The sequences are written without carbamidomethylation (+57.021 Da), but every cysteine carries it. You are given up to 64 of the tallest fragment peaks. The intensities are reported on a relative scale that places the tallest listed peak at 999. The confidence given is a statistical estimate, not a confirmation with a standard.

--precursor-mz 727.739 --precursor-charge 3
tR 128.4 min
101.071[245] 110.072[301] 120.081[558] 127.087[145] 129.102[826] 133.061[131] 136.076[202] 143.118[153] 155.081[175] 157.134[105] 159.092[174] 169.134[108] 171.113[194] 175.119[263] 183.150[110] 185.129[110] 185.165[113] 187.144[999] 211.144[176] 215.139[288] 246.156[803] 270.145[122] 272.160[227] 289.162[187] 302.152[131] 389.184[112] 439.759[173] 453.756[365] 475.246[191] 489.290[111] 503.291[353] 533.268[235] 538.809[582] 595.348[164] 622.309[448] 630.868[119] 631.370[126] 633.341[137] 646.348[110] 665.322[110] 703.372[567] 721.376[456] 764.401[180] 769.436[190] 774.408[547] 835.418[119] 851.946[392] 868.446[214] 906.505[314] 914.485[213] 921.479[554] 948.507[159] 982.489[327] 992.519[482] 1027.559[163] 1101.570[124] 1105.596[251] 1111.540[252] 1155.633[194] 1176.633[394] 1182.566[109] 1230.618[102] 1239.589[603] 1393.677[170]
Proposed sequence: KIALLDDHVALAFAGLTADAR (0.99)
Cleavages seen: 13 of 20
Protein match: Proteasome subunit alpha type (DPMN_070505, A0A9D3Z5F4)
Location: 63-83
Precursor neutral mass: 2180.195 Da
Ion assignments:
101.071[245][?] 110.072[301][immonium H] 120.081[558][immonium F] 127.087[145][?] 129.102[826][?] 133.061[131][?] 136.076[202][?] 143.118[153][internal-VA-CO] 155.081[175][?] 157.134[105][internal-IA-CO] 159.092[174][?] 169.134[108][?] 171.113[194][internal-VA] 175.119[263][y1] 183.150[110][?] 185.129[110][internal-IA] 185.165[113][?] 187.144[999][internal-LT-CO] 211.144[176][?] 215.139[288][internal-LT] 246.156[803][y2] 270.145[122][?] 272.160[227][internal-GLT] 289.162[187][?] 302.152[131][?] 389.184[112][?] 439.759[173][?] 453.756[365][b8 2+] 475.246[191][?] 489.290[111][?] 503.291[353][b9 2+] 533.268[235][y5] 538.809[582][b10 2+] 595.348[164][b11 2+] 622.309[448][?] 630.868[119][b12 2+] 631.370[126][b12 2+ M+1] 633.341[137][?] 646.348[110][y6] 665.322[110][?] 703.372[567][y7] 721.376[456][?] 764.401[180][y15 2+] 769.436[190][b7] 774.408[547][y8] 835.418[119][?] 851.946[392][?] 868.446[214][?] 906.505[314][b8] 914.485[213][?] 921.479[554][y9] 948.507[159][?] 982.489[327][?] 992.519[482][y10] 1027.559[163][?] 1101.570[124][?] 1105.596[251][y11] 1111.540[252][?] 1155.633[194][?] 1176.633[394][y12] 1182.566[109][?] 1230.618[102][?] 1239.589[603][?] 1393.677[170][?]

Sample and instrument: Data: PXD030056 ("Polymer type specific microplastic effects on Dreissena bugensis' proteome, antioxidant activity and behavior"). Source organism: Dreissena rostriformis bugensis. Experimental condition: material: digestive gland. Protein cleavage by trypsin. Data acquired on Q Exactive HF-X.